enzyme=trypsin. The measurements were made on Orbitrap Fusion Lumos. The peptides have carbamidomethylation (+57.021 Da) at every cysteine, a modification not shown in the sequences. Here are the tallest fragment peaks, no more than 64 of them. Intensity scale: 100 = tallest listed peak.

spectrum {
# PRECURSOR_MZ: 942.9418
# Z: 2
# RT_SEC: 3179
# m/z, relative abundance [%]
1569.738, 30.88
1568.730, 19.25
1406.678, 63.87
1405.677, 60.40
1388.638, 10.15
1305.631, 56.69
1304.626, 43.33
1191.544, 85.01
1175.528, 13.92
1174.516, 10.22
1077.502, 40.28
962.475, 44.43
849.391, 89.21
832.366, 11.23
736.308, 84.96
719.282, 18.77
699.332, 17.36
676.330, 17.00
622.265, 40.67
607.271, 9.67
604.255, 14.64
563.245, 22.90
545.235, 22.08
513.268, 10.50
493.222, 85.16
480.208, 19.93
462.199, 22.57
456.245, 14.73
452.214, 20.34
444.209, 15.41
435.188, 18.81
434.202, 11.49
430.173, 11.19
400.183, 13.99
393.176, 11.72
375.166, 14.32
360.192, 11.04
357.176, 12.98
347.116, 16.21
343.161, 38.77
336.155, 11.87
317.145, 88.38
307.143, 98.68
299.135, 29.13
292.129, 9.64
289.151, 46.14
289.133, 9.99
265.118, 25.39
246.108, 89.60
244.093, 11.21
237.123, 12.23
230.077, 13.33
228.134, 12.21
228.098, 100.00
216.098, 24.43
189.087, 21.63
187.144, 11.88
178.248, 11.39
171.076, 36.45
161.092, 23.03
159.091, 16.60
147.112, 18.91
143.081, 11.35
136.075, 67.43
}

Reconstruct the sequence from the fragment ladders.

Since the precursor at m/z 942.9418 has charge 2+, its neutral mass is 1883.869 Da.

For the y series, read from the C-terminus and start from water plus a proton (19.018):
y1 147.112: +128.094 = K
y2 307.143: +160.031 = C(+57.02)
y3 493.222: +186.079 = W
y4 622.265: +129.043 = E
y5 736.308: +114.043 = N
y6 849.391: +113.083 = L/I
y7 962.475: +113.084 = L/I
y8 1077.502: +115.027 = D
y9 1191.544: +114.042 = N
y10 1304.626: +113.082 = L/I
y11 1405.677: +101.051 = T
y12 1568.730: +163.053 = Y
Last y ion to MH+: 316.15 = perhaps C(+57.02) + R (order unknown)

b fragments, read from the N-terminus, starting with one proton (1.007):
b2 189.087: +188.080 = perhaps G + M, or S + T (order unknown)
b3 246.108: +57.021 = G
b4 317.145: +71.037 = A
b5 480.208: +163.063 = Y

Result: <gap 188.080>GAYTLNDLLNEWCK, incomplete where a mass is shown. Any L could be I.

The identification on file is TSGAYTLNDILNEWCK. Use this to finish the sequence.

- TS: calculated 188.080, observed 188.080
Its calculated mass is 1883.872 Da, and the precursor gives 1883.869.

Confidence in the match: 99%
Fragment assignments: [(136.08, "immonium Y"), (147.11, "y1"), (159.09, "immonium W"), (161.09, "a2"), (171.08, "b2-H2O"), (189.09, "b2"), (216.10, "int. SGA"), (228.10, "b3-H2O"), (228.13, "int. LN"), (230.08, "int. ND"), (237.12, "int. YT-CO"), (244.09, "int. NE"), (246.11, "b3"), (265.12, "int. YT"), (289.13, "y2-H2O"), (289.15, "a4"), (292.13, "int. GAY"), (299.14, "b4-H2O"), (307.14, "y2"), (317.15, "b4"), (336.16, "int. AYT"), (343.16, "int. LND"), (347.12, "int. WC"), (357.18, "int. LNE"), (393.18, "int. GAYT"), (430.17, "int. NEW"), (444.21, "int. TLND"), (452.21, "a5"), (456.25, "int. LNDI"), (462.20, "b5-H2O"), (480.21, "b5"), (493.22, "y3"), (563.25, "b6-H2O"), (604.26, "y4-H2O"), (622.27, "y4"), (676.33, "b7-H2O"), (719.28, "y5-NH3"), (736.31, "y5"), (832.37, "y6-NH3"), (849.39, "y6"), (962.48, "y7"), (1077.50, "y8"), (1174.52, "y9-NH3"), (1175.53, "y9-NH3 M+1"), (1191.54, "y9"), (1304.63, "y10"), (1305.63, "y10 M+1"), (1388.64, "y11-NH3"), (1405.68, "y11"), (1406.68, "y11 M+1"), (1568.73, "y12"), (1569.74, "y12 M+1")]